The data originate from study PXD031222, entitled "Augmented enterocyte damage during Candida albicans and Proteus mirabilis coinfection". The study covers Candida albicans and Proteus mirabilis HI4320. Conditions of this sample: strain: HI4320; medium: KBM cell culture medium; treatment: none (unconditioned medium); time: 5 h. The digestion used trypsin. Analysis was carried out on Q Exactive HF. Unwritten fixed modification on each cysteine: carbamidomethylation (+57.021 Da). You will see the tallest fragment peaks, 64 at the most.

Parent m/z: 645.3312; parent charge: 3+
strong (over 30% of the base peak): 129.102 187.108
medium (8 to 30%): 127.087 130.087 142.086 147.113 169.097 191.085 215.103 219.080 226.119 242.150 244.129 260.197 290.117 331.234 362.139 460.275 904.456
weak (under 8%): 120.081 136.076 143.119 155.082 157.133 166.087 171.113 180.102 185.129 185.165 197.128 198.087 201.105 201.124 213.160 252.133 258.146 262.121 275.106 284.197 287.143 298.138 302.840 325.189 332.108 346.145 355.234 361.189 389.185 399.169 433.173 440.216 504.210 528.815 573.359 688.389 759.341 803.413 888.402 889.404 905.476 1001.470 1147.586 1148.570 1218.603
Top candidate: DVM[Oxidation]AAVLADKTDDIEALK
Probability correct: 0.99
Calculated mass: 1932.9714 Da | Intensity explained: 72% | Bond coverage: 14 of 17 | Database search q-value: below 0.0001 | Organism: Proteus mirabilis | Measured neutral mass: 1932.972 Da
What each peak is: 129.102 is y1-H2O, 130.087 is y1-NH3, 143.119 is int AV-CO, 147.113 is y1, 157.133 is int LA-CO, 171.113 is int AV, 185.129 is int LA, 185.165 is int VL-CO, 187.108 is a2, 191.085 is int M[Oxidation]A-CO, 213.160 is int VL, 215.103 is b2, 219.080 is int M[Oxidation]A, 242.150 is int AAV, 244.129 is int DK, 260.197 is y2, 284.197 is int AVL, 290.117 is int M[Oxidation]AA, 298.138 is b3-CH4SO, 331.234 is y3, 332.108 is int TDD, 355.234 is int AAVL, 362.139 is b3, 389.185 is int VM[Oxidation]AA, 433.173 is b4, 440.216 is b5-CH4SO, 460.275 is y4, 504.210 is b5, 573.359 is y5, 688.389 is y6, 803.413 is y7, 904.456 is y8, 1147.586 is y10, 1218.603 is y11